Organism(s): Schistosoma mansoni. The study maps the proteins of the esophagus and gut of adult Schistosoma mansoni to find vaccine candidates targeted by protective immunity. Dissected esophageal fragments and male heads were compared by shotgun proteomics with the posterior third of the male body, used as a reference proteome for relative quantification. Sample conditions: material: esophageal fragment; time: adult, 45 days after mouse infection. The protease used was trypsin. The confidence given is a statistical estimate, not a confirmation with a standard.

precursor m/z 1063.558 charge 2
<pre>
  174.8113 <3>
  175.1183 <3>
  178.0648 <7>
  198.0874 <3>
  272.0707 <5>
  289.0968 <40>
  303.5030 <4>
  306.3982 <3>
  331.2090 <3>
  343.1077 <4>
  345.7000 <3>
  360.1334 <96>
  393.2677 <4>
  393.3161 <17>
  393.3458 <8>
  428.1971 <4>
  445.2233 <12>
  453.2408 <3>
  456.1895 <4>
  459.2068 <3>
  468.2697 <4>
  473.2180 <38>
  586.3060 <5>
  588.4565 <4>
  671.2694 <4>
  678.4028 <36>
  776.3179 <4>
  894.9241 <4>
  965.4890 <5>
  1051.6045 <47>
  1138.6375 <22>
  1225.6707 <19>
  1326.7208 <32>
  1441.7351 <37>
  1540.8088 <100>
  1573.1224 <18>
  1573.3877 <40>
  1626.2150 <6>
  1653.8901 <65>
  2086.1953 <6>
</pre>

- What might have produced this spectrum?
  - C(+57.02)QAIIVDTSSPLYPIHGVR (high, 99%)

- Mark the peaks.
  1540.8088 -> y14, 360.1334 -> b3, 1653.8901 -> y15, 1051.6045 -> y9, 289.0968 -> b2, 473.2180 -> b4, 1441.7351 -> y13, 678.4028 -> y6, 1326.7208 -> y12, 1138.6375 -> y10, 1225.6707 -> y11, 445.2233 -> a4, 586.3060 -> b5, 272.0707 -> b2-NH3, 456.1895 -> b4-NH3, 343.1077 -> b3-NH3, 468.2697 -> y4, 331.2090 -> y3, 175.1183 -> y1

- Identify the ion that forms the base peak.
  You are looking at y14 at m/z 1540.8088, which corresponds to the last 14 residues (VDTSSPLYPIHGVR), charge 1+.